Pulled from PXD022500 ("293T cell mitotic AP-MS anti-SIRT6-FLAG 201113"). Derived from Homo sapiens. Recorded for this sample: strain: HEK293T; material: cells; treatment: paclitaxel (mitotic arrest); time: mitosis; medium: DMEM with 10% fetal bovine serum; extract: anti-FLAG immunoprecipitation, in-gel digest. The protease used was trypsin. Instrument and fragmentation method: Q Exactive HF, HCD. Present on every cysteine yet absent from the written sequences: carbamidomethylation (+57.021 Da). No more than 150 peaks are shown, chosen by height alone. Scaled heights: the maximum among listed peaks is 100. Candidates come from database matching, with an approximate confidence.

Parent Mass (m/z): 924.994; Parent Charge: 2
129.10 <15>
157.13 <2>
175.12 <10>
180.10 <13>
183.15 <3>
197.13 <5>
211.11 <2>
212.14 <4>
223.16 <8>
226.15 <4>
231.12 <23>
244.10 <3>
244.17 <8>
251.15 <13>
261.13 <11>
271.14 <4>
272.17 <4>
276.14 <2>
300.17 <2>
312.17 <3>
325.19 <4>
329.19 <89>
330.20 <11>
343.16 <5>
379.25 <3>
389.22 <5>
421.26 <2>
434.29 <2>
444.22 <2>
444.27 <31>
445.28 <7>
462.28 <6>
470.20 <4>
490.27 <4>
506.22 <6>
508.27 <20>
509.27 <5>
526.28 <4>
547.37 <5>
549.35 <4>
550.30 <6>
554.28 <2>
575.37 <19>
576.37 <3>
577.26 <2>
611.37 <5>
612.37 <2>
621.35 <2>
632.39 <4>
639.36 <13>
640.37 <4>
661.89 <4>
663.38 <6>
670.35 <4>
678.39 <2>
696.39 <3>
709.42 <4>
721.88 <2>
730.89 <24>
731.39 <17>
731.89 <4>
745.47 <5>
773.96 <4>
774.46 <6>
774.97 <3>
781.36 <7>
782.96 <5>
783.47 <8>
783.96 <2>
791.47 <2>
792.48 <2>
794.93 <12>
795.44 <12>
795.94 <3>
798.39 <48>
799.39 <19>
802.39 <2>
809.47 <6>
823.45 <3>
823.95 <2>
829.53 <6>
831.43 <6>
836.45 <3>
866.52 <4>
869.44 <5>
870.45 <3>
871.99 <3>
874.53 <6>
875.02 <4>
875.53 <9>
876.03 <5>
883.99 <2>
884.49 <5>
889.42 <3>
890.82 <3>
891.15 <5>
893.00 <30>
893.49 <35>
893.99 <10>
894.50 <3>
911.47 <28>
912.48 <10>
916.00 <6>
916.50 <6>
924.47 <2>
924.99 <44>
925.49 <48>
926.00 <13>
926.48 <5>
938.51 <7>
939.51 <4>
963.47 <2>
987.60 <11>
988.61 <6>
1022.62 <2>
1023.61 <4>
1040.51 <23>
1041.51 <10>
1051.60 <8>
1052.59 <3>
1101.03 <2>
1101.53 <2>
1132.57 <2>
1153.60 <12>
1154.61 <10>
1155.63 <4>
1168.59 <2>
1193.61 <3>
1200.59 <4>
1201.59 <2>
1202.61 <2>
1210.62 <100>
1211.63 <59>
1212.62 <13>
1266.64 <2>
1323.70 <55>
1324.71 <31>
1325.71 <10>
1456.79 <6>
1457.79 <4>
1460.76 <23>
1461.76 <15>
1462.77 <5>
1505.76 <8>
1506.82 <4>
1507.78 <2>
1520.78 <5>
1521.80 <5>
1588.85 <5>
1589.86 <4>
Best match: LM(ox)KHLGLEIPAWDGPR (prob. 99%)
Formula: C84H133N23O22S
Calculated mass: 1847.9716 Da
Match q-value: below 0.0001
Species: Homo sapiens
Order not fixed by the main ion series: L1-M2, P10-W12
Fragment assignments:
- 175.12: y1
- 197.13: b2-64
- 223.16: internal-HL-28
- 251.15: internal-HL
- 261.13: b2
- 272.17: y2
- 276.14: internal-M(ox)K
- 312.17: y3-17
- 329.19: y3
- 330.20: y3 isotope
- 379.25: internal-KHL
- 389.22: b3
- 421.26: internal-HLGL
- 444.22: y4
- 462.28: b4-64
- 470.20: internal-PAWD
- 508.27: b4-18
- 526.28: b4
- 575.37: b5-64
- 576.37: b5-64 isotope
- 611.37: a5
- 612.37: a5 isotope
- 621.35: b5-18
- 632.39: b6-64
- 639.36: b5
- 640.37: b5 isotope
- 696.39: b6
- 721.88: y13-18(2+)
- 730.89: y13(2+)
- 731.39: y13(2+) isotope
- 731.89: y13(2+) 2nd isotope
- 745.47: b7-64
- 781.36: y7-17
- 794.93: y14(2+)
- 795.44: y14(2+) isotope
- 795.94: y14(2+) 2nd isotope
- 798.39: y7
- 799.39: y7 isotope
- 809.47: b7
- 893.00: precursor-64(2+)
- 893.49: precursor-64(2+) isotope
- 893.99: precursor-64(2+) 2nd isotope
- 894.50: precursor-64(2+) 3rd isotope
- 911.47: y8
- 912.48: y8 isotope
- 924.99: precursor(2+)
- 925.49: precursor(2+) isotope
- 926.00: precursor(2+) 2nd isotope
- 938.51: b8
- 939.51: b8 isotope
- 987.60: b9-64
- 988.61: b9-64 isotope
- 1023.61: a9
- 1040.51: y9
- 1041.51: y9 isotope
- 1051.60: b9
- 1153.60: y10
- 1154.61: y10 isotope
- 1210.62: y11
- 1211.63: y11 isotope
- 1212.62: y11 2nd isotope
- 1323.70: y12
- 1324.71: y12 isotope
- 1325.71: y12 2nd isotope
- 1456.79: b13-64
- 1457.79: b13-64 isotope
- 1460.76: y13
- 1461.76: y13 isotope
- 1462.77: y13 2nd isotope
- 1520.78: b13
- 1588.85: y14
- 1589.86: y14 isotope